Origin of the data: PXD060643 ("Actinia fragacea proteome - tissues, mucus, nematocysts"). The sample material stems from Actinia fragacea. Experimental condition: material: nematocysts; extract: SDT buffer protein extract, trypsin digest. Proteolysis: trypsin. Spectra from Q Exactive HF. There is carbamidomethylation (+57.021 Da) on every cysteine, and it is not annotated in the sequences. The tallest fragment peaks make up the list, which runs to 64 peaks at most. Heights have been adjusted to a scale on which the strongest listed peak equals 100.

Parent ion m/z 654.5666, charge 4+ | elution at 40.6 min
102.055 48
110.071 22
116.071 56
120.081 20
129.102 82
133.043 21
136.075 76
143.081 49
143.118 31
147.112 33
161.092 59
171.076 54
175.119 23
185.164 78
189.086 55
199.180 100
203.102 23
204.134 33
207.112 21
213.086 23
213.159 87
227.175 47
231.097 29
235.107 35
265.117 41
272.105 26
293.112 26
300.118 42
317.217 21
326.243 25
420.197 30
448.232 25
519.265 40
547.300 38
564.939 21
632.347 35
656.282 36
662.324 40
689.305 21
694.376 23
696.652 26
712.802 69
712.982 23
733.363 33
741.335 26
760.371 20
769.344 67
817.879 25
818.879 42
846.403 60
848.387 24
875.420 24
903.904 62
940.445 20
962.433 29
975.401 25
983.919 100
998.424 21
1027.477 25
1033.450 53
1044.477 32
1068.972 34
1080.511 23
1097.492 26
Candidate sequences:
  LLETAPEDGKYEELSNENDALHK, probability 0.60
  none of these, probability 0.40
Precursor neutral mass: 2614.237 Da
Explained peaks:
a2+: 199.180
y1-H2O+: 129.102
imm Y: 136.075
imm E: 102.055
b2+: 227.175
y1+: 147.112
y18++: 1044.477
y18+++: 696.652
y9+: 1027.477
imm H: 110.071
y8+: 940.445